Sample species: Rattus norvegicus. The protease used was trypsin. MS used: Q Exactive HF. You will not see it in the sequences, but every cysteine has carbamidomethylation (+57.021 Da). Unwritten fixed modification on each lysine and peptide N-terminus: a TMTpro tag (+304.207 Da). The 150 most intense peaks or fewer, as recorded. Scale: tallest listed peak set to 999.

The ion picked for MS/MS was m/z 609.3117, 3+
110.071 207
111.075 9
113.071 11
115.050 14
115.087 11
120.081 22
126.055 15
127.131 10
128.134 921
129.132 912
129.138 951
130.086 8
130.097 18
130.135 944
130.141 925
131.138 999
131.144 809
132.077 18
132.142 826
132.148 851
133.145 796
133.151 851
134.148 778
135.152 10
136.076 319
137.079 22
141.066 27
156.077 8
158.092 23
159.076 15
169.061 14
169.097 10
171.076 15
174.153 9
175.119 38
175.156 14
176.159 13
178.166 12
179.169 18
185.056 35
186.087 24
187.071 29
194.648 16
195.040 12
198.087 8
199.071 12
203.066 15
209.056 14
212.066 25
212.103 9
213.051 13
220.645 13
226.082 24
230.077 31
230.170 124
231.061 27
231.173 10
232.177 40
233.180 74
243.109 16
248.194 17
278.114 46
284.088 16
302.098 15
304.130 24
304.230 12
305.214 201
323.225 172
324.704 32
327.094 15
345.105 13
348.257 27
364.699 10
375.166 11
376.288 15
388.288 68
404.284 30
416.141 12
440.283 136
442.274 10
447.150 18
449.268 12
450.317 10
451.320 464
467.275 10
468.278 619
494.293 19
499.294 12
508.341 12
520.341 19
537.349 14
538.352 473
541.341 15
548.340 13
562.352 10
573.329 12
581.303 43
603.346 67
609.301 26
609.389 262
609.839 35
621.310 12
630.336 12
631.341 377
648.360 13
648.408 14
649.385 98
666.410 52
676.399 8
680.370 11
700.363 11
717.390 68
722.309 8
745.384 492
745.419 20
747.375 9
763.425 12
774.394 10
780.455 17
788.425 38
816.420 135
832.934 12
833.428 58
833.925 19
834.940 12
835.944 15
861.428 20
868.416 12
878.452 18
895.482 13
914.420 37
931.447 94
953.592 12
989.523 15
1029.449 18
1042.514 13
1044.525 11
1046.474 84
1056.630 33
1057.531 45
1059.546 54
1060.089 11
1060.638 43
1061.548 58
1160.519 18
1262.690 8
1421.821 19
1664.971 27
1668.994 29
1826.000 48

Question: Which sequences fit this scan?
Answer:
  YYNADDNQSK (very high)

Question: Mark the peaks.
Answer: reporter 127.131, reporter 128.134, reporter 129.132, reporter 129.138, reporter 130.135, reporter 130.141, reporter 131.138, reporter 131.144, reporter 132.142, reporter 132.148, reporter 133.145, reporter 133.151, reporter 134.148, reporter 135.152, imm(Y) 136.076, imm(Y) M+1 137.079, int. NA-CO 158.092, int. AD-CO 159.076, int. NA 186.087, int. AD 187.071, int. DD-CO 203.066, int. DN 230.077, int. DD 231.061, int. NQ 243.109, int. YN 278.114, int. ADD 302.098, cleaved tag 305.214, y3-H2O++ 324.704, int. DDN 345.105, int. NADD 416.141, a1 440.283, y1 451.320, b1 468.278, y2-H2O 520.341, y2 538.352, a2 603.346, b2 631.341, y3-NH3 649.385, y3 666.410, a3 717.390, b3 745.384, y4-NH3 763.425, y4 780.455, a4 788.425, b4 816.420, y5-NH3 878.452, y5 895.482, b5-NH3 914.420, b5 931.447, b6-NH3 1029.449, b6 1046.474, b7 1160.519

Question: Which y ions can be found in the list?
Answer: y1, y2, y3, y4 and y5.

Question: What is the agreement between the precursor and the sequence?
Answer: Calculated m/z: 609.3119; error: -0.4 ppm.